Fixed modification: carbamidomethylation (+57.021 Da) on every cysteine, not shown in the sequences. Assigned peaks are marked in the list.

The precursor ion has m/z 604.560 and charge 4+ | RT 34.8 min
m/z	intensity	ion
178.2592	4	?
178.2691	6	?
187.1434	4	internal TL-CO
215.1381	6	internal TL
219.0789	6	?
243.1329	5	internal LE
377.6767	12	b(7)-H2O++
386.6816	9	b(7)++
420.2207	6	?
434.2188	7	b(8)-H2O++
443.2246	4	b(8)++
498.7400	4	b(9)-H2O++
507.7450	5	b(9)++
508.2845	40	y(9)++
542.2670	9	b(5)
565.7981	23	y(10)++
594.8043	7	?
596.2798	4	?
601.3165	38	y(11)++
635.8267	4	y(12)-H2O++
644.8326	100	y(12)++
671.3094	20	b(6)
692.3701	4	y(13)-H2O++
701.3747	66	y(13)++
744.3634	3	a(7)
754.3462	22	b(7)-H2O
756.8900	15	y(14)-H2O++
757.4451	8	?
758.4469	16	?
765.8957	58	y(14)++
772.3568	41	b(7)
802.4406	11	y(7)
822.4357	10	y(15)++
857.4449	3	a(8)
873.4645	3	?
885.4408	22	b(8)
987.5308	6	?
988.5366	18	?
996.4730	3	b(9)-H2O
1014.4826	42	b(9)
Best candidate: RQEGAETLELSADGRPVTTQTR
Match confidence: 0.90
Modified residues: none
Calculated monoisotopic mass: 2414.2150 Da
Cleavages seen: 10 of 21
Residues whose order the peaks leave open: R1-A5, G14-R15, P16-R22

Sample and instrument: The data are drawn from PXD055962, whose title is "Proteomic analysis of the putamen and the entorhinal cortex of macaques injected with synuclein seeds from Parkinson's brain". Baboons were injected in the striatum with small or large alpha-synuclein proteopathic seeds purified from Parkinson's disease brains to study prion-like spreading in primates. Proteomics of the putamen (local) and entorhinal cortex (distant) was performed to assess temporal and spatial responses to seed injection. Protein cleavage by trypsin. Mass spectrometer: Orbitrap Fusion Lumos. Fragmentation method: HCD.